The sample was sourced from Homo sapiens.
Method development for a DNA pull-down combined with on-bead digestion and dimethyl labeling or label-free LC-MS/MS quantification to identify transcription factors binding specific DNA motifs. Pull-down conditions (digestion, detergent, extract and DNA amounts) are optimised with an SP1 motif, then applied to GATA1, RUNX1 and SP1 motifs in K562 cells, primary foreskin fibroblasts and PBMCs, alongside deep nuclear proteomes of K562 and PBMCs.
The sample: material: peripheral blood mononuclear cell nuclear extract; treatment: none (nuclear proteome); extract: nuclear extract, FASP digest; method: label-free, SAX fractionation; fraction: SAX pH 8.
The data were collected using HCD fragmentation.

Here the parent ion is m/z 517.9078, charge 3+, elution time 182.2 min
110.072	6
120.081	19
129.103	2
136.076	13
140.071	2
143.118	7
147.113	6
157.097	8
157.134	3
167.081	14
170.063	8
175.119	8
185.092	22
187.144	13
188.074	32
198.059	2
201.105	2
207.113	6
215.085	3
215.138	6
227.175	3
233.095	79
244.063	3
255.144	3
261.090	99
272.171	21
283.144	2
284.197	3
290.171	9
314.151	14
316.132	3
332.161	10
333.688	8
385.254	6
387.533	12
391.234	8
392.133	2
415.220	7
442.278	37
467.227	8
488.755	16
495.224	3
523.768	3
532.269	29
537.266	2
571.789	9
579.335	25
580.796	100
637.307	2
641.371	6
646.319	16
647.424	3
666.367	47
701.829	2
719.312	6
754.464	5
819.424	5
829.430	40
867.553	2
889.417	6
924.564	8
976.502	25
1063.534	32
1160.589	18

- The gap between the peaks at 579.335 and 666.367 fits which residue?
  Spacing 87.032 -> serine (S), residue mass 87.032.

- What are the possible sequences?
  * MEMPSFYSHGLPR (prob. 99%)

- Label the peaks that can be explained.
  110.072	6 [imm. H]
120.081	19 [imm. F]
129.103	2 [?]
136.076	13 [imm. Y]
140.071	2 [?]
143.118	7 [?]
147.113	6 [?]
157.097	8 [internal PS-CO]
157.134	3 [?]
167.081	14 [internal PS-H2O]
170.063	8 [?]
175.119	8 [y1]
185.092	22 [internal PS]
187.144	13 [?]
188.074	32 [?]
198.059	2 [?]
201.105	2 [?]
207.113	6 [?]
215.085	3 [?]
215.138	6 [?]
227.175	3 [?]
233.095	79 [a2]
244.063	3 [?]
255.144	3 [y2-NH3]
261.090	99 [b2]
272.171	21 [y2]
283.144	2 [?]
284.197	3 [?]
290.171	9 [y5++]
314.151	14 [internal PSF-H2O]
316.132	3 [internal MPS]
332.161	10 [internal PSF]
333.688	8 [y6++]
385.254	6 [y3]
387.533	12 [y10+++]
391.234	8 [?]
392.133	2 [b3]
415.220	7 [y7++]
442.278	37 [y4]
467.227	8 [?]
488.755	16 [y8++]
495.224	3 [internal PSFY]
523.768	3 [?]
532.269	29 [y9++]
537.266	2 [?]
571.789	9 [y10-H2O++]
579.335	25 [y5]
580.796	100 [y10++]
637.307	2 [y11-H2O++]
641.371	6 [?]
646.319	16 [y11++]
647.424	3 [?]
666.367	47 [y6]
701.829	2 [y12-H2O++]
719.312	6 [internal PSFYSH]
754.464	5 [?]
819.424	5 [?]
829.430	40 [y7]
867.553	2 [?]
889.417	6 [?]
924.564	8 [?]
976.502	25 [y8]
1063.534	32 [y9]
1160.589	18 [y10]